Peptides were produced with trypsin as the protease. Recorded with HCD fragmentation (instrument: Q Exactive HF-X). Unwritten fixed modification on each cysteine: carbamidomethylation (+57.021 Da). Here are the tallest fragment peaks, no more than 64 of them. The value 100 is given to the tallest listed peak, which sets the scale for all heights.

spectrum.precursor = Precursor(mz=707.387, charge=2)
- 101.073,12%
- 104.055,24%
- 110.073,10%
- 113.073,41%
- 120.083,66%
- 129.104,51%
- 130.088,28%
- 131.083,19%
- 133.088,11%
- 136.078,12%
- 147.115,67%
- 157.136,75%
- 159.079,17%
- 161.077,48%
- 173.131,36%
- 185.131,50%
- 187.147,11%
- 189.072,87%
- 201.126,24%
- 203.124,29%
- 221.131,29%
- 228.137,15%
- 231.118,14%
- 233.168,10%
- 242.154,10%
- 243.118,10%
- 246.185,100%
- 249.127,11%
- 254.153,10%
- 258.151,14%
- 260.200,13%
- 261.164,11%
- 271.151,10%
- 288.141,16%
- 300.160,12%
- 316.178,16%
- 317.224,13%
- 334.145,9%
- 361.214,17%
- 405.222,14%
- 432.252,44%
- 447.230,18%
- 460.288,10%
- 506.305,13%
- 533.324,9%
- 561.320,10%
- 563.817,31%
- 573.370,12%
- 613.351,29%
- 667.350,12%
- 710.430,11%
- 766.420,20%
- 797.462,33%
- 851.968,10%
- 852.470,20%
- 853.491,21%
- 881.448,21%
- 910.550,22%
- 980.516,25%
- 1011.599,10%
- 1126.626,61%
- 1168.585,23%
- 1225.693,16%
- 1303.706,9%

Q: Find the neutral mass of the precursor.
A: (m/z − 1.00728) × 2 = 1412.759 Da.

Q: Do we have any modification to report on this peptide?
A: Yes, list deamidation on N4.

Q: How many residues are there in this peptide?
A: Residue count: 13.

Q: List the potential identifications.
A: GMVN[Deamidated]TISHLVDVK [0.99]

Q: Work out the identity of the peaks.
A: 147.115: y1+; 246.185: y2+; 361.214: y3+; 460.288: y4+; 573.370: y5+; 710.430: y6+; 797.462: y7+; 910.550: y8+; 1011.599: y9+; 506.305: y9++; 1126.626: y10+; 563.817: y10++; 1225.693: y11+; 613.351: y11++; 189.072: b2+; 288.141: b3+; 1168.585: b11+; 129.104: y1-H2O+; 130.088: y1-NH3+; 161.077: a2+; 173.131: int. IS-CO; 201.126: int. IS; 203.124: int. MV-CO; 231.118: int. MV; 104.055: M immonium; 110.073: H immonium

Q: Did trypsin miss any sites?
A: None.